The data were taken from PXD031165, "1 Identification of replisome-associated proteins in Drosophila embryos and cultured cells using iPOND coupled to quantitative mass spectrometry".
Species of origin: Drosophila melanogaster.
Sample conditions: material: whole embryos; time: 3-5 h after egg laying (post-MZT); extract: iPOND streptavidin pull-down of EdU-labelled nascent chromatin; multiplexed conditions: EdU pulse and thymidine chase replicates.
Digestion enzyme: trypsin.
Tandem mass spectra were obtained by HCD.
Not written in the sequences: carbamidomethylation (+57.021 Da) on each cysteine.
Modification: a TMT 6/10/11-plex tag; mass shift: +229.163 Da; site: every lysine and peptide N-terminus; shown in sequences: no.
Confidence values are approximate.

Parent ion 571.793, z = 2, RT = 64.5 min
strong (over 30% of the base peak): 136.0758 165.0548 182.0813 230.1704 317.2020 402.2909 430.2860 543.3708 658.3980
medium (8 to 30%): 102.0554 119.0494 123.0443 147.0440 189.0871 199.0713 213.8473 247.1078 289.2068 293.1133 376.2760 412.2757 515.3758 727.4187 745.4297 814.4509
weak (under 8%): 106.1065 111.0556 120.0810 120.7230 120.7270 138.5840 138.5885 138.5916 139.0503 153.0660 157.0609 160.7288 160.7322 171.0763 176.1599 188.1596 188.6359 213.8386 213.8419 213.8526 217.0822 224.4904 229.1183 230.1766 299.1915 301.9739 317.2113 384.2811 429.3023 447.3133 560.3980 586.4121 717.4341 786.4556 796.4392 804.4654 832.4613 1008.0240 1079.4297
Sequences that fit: {"SILDSSEY": 0.99}
Calculated mass: 1141.5706 Da | Share of listed intensity explained: 69% | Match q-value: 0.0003 | Neutral mass: 1141.571 Da | Residues the ladder does not order: none
Fragment matches:
  182.0813 y1
  317.2020 b1
  430.2860 b2
  543.3708 b3
  658.3980 b4
  745.4297 b5
  832.4613 b6
  293.1133 y2-H2O
  412.2757 b2-H2O
  727.4187 b5-H2O
  814.4509 b6-H2O
  289.2068 a1
  402.2909 a2
  515.3758 a3
  717.4341 a5
  804.4654 a6
  189.0871 int. SE-CO
  199.0713 int. SE-H2O
  217.0822 int. SE
  229.1183 int. LD
  102.0554 immonium E
  136.0758 immonium Y
  230.1704 cleaved tag